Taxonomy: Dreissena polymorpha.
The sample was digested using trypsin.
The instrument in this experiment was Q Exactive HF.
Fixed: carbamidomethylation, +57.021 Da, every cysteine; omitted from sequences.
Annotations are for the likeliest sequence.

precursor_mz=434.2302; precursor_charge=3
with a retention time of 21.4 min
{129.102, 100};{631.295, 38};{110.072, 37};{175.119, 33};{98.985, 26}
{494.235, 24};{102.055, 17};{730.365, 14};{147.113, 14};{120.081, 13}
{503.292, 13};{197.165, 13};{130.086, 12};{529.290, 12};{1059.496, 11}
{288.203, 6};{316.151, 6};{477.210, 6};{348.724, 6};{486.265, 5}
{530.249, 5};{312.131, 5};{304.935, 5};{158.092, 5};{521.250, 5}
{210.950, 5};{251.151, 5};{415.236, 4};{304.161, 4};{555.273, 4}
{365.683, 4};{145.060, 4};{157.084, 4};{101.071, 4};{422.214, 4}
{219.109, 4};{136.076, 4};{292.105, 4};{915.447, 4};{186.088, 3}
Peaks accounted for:
101.07	Q immonium
102.06	E immonium
110.07	H immonium
145.06	int(GS)
158.09	y1-NH3
175.12	y1
186.09	int(GQ)
304.16	y2
316.15	y4^2
365.68	y5^2
422.21	int(GQVH)
477.21	y3-NH3
494.24	y3
521.25	y9-H2O^2
530.25	y9^2
555.27	b10-NH3^2
631.30	y4
730.37	y5
915.45	y7
1059.50	y9
Sequence: KIGSGQVHW[Trp->Kynurenin]ER
Confidence: fairly high, 90%
Next best: none close
Monoisotopic mass: 1299.6684 Da; Precursor error: +0.3 ppm; Explained intensity: 47%; Bond coverage: 7 of 10; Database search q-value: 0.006; Observed mass: 1299.669 Da; Stretches of unproven order: K1-I2, G3-S4, G5-Q6